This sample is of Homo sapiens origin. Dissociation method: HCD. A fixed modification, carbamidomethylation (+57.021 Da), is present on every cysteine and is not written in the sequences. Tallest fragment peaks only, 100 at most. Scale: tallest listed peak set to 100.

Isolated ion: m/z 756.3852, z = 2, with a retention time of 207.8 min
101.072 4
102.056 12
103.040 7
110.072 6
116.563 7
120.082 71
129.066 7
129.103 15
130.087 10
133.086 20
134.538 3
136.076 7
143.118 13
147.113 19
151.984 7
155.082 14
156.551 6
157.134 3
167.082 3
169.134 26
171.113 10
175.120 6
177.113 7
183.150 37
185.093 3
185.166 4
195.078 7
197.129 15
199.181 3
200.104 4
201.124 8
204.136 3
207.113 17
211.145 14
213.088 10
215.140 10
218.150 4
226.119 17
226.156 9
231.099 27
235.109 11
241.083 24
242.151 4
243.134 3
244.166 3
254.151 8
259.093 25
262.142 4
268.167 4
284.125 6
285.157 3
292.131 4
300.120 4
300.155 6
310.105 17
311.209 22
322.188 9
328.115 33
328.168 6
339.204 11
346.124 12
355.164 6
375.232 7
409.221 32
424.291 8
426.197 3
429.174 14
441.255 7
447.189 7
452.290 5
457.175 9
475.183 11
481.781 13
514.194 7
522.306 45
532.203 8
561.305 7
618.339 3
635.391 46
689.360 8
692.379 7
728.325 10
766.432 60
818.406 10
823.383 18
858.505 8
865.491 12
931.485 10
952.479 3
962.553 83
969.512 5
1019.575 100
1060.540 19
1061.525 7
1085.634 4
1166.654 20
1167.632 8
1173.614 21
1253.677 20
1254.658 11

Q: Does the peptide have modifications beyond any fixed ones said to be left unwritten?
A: None to report.

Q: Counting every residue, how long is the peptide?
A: It contains 13 residues.

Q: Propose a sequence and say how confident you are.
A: EESFGPVMIISRF
Probability correct: 0.99

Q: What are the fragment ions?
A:
322.188  y2
409.221  y3
522.306  y4
635.391  y5
766.432  y6
865.491  y7
962.553  y8
481.781  y8^2
1019.575  y9
1166.654  y10
1253.677  y11
259.093  b2
346.124  b3
618.339  y11-H2O^2
241.083  b2-H2O
328.115  b3-H2O
475.183  b4-H2O
532.203  b5-H2O
728.325  b7-H2O
102.056  a1
231.099  a2
155.082  int(GP)
169.134  int(PV-CO)
197.129  int(PV)
201.124  int(IS)
207.113  int(SF-CO)
235.109  int(SF)
254.151  int(GPV)
292.131  int(SFG)
328.168  int(PVM)
441.255  int(PVMI)
120.082  Imm-F

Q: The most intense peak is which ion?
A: The peak at m/z 1019.575 comes from y9, that is, the last 9 residues (GPVMIISRF), charge 1+.